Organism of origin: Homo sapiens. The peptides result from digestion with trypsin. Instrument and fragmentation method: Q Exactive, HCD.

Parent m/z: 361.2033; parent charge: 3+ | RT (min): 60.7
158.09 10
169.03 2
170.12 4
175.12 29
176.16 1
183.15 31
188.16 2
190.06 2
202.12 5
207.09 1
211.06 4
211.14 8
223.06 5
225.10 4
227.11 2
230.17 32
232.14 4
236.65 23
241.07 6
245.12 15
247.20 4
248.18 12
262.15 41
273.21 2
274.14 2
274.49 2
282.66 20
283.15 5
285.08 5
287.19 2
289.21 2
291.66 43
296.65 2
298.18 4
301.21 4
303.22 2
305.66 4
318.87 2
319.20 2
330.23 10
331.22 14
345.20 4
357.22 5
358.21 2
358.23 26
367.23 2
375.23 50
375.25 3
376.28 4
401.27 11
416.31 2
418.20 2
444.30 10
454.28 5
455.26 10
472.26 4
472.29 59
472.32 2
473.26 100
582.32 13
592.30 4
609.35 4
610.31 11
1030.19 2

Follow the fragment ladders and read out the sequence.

Precursor (3+) at m/z 361.2033: neutral mass 1080.588 Da.

The y ions, taken from the C-terminus, build up from water plus a proton (19.018):
y1 175.12: +156.10 = R
y2 262.15: +87.03 = S
y3 375.23: +113.08 = L/I
y4 472.29: +97.06 = P
y5 609.35: +137.06 = H
Intact peptide (MH+) less the final y ion: 472.25 = a mass that would fit D + Q, or E + N, or G + W, after taking off the terminal +229.16

b ladder (N-terminus first), start = proton (1.007):
b1 358.23: +357.22 = Q with the terminal +229.16
b2 473.26: +115.03 = D
b3 610.31: +137.05 = H

Matched peptide: [TMT6plex]-QDHPISR. Calculated mass: 1080.588 Da. Caveat: nothing in these steps tells L from I.

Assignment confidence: very strong
Annotated peaks:
m/z 158.09: y1-NH3
m/z 175.12: y1
m/z 183.15: int(PI-CO)
m/z 211.14: int(PI)
m/z 230.17: intact tag
m/z 236.65: y4 2+
m/z 245.12: y2-NH3
m/z 262.15: y2
m/z 296.65: b3-H2O 2+
m/z 298.18: int(PIS)
m/z 305.66: b3 2+
m/z 330.23: a1
m/z 357.22: y3-H2O
m/z 358.21: y3-NH3
m/z 358.23: b1
m/z 375.23: y3
m/z 454.28: y4-H2O
m/z 455.26: y4-NH3
m/z 472.29: y4
m/z 473.26: b2
m/z 582.32: a3
m/z 592.30: b3-H2O
m/z 609.35: y5
m/z 610.31: b3